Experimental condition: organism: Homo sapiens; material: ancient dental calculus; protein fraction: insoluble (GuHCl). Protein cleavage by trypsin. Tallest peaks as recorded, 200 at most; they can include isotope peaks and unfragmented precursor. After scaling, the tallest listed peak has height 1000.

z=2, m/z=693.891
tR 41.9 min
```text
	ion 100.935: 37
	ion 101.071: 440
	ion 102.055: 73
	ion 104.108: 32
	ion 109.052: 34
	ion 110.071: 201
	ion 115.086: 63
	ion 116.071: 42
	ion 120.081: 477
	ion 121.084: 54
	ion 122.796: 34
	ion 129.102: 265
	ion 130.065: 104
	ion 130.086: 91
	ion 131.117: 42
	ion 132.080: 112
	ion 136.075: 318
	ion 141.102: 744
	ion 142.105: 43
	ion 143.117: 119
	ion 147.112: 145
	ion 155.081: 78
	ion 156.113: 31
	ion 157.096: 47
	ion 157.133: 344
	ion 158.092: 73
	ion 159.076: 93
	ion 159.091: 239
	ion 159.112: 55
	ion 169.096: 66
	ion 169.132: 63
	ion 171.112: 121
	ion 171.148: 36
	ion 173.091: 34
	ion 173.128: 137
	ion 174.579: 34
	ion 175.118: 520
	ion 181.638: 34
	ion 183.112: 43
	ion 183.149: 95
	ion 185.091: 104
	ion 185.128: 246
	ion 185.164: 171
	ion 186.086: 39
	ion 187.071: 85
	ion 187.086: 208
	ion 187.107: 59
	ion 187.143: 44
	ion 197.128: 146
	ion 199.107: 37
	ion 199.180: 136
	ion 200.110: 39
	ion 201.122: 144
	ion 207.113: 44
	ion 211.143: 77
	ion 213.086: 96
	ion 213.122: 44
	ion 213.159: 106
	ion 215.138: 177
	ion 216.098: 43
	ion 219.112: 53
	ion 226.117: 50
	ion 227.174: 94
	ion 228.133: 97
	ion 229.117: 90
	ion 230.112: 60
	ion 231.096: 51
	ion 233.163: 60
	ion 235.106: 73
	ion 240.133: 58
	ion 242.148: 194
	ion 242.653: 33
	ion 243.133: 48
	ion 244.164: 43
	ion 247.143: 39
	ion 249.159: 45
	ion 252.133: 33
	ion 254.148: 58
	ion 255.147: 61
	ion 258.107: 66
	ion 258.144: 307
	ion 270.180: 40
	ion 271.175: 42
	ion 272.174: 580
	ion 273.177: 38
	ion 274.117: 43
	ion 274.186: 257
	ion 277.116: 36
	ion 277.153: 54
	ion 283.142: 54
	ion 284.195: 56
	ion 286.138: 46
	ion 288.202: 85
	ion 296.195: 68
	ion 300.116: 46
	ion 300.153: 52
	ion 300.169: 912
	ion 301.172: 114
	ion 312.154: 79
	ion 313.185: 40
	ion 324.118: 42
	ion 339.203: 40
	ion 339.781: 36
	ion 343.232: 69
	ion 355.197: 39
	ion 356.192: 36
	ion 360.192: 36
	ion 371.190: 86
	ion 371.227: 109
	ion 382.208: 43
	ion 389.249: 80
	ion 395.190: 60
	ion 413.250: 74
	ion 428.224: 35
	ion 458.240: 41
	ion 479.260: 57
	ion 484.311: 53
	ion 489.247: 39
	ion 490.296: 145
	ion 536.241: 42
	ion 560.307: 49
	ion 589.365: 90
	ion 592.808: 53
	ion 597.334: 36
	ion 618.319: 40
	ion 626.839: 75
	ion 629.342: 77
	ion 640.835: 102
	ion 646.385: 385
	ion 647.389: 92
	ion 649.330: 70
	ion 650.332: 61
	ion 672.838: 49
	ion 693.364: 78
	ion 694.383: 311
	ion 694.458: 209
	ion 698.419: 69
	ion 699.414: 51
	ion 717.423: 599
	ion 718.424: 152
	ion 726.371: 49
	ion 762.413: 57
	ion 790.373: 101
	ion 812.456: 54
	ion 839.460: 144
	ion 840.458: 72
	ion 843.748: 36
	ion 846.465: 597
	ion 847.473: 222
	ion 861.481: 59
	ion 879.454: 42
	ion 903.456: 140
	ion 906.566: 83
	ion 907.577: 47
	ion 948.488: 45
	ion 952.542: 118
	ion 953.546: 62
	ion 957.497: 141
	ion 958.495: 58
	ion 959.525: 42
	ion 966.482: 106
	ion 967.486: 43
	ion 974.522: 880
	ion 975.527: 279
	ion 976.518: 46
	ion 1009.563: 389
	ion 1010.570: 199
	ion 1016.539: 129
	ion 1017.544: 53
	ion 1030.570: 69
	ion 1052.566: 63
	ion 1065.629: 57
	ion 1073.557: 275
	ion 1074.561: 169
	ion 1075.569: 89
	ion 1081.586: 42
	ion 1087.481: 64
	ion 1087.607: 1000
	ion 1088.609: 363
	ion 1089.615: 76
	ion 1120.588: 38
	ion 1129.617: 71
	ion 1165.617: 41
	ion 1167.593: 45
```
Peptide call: LWLQEAGVTTLR (confident, 99%)
Monoisotopic mass: 1385.7667 Da; Explained intensity: 40%; Backbone bonds with an ion: 10 of 11; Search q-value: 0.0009; Stretches of unproven order: L1-W2
Identified fragments: 101.071: Q immonium; 102.055: E immonium; 158.092: y1-NH3; 159.091: W immonium; 175.118: y1; 228.133: int. AGV; 240.133: int. GVT-H2O; 258.107: int. EAG; 258.144: int. GVT; 271.175: y2-NH3; 272.174: a2; 273.177: a2 isotope; 288.202: y2; 300.169: b2; 301.172: b2 isotope; 371.190: int. LQE; 389.249: y3; 413.250: b3; 428.224: int. WLQ; 490.296: y4; 589.365: y5; 646.385: y6; 647.389: y6 isotope; 717.423: y7; 718.424: y7 isotope; 846.465: y8; 847.473: y8 isotope; 957.497: y9-NH3; 958.495: y9-NH3 isotope; 974.522: y9; 975.527: y9 isotope; 1087.607: y10; 1088.609: y10 isotope; 1089.615: y10 2nd isotope